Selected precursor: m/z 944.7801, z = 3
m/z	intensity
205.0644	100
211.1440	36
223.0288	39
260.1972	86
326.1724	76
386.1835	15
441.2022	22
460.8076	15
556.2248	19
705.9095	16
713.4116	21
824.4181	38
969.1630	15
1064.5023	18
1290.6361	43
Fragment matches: 260.1972 (y2) | 824.4181 (y8) | 1290.6361 (y12) | 205.0644 (b2) | 211.1440 (int(PL)) | 326.1724 (int(PLD)) | 556.2248 (int(PLDDD))
What it could be:
* GM(ox)PLDDDIDLQELASELHGYTGADIK, probability 60%
Measured neutral mass: 2831.318 Da

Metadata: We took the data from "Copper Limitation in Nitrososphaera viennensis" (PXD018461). Sample: Nitrososphaera viennensis EN76. Recorded for this sample: strain: EN76; material: cells; treatment: copper limitation (TETA chelator); time: 13 days; extract: TRIzol protein extract. Proteolytic enzyme: trypsin. MS/MS acquired on Q Exactive Plus. Fragments with a clear isotope pattern were recalculated as singly charged ions.